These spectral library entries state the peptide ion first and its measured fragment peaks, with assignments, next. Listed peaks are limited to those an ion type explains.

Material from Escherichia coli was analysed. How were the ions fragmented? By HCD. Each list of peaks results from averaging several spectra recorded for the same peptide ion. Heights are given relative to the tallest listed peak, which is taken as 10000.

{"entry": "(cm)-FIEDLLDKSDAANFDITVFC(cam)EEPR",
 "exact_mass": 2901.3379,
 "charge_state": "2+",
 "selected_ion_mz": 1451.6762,
 "peak_mz": [255.148, 272.174, 358.167, 401.216, 530.259, 658.316, 690.294, 771.403, 837.361, 904.445, 936.433, 999.973, 1037.481, 1057.481, 1119.570, 1150.566, 1170.576, 1265.594, 1412.667, 1442.678, 1526.707, 1597.752, 1598.736, 1599.761, 1668.787, 1783.807, 1853.793, 1870.851, 1998.946, 2113.975, 2227.080],
 "intensity": [1120, 10000, 1276, 2350, 1224, 1556, 3512, 601, 6981, 586, 2695, 1429, 5995, 657, 736, 6424, 1195, 3002, 2315, 1473, 3310, 3283, 2080, 934, 4533, 2652, 645, 7014, 2845, 3252, 1323],
 "ann": ["y2-NH3", "y2", "internal-IED", "y3", "y4", "b5-H2O", "y5", "b6-H2O", "y6", "b7", "y7", "y17++", "y8", "y18++", "b9", "y9", "y20++", "y10", "y11", "p-H2O++", "y12", "y13", "y13 isotope", "y13 2nd isotope", "y14", "y15", "y16-NH3", "y16", "y17", "y18", "y19"]}
Match confidence: confident